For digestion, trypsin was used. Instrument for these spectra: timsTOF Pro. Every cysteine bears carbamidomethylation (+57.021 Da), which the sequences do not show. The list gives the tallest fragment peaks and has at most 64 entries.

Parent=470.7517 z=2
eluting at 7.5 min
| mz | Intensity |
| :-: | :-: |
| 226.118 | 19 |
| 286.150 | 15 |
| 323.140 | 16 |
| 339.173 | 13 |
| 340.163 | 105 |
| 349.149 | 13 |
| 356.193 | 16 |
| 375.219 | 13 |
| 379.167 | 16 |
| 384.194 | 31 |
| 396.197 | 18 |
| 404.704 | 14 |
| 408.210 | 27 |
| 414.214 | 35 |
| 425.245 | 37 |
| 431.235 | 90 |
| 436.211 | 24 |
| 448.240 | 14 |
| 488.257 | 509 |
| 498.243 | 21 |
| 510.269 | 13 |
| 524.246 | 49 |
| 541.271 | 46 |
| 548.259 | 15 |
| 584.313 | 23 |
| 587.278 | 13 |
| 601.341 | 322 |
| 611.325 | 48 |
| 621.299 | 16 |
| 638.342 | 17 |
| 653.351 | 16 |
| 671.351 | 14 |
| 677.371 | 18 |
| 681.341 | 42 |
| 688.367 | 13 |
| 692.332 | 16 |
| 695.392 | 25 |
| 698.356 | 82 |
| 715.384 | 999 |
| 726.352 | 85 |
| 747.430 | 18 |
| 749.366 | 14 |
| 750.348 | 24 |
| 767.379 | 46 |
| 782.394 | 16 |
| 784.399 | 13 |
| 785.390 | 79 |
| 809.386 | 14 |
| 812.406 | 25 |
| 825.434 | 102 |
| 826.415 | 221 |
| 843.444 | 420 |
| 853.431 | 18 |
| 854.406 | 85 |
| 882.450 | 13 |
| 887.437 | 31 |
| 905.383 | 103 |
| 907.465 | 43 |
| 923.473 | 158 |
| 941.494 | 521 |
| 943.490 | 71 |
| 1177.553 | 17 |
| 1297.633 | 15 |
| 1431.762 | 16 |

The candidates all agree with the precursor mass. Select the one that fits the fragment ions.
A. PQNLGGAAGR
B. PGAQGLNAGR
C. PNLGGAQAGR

A = PQNLGGAAGR.

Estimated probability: 99%
Annotation:
226.118,b2
286.150,y3-NH3
340.163,b3
356.193,QNL internal
414.214,y5-NH3
431.235,y5
488.257,y6
510.269,b5
584.313,y7-NH3
601.341,y7
621.299,b7-NH3
692.332,b8-NH3
698.356,y8-NH3
715.384,y8
749.366,b9-NH3
826.415,y9-NH3
843.444,y9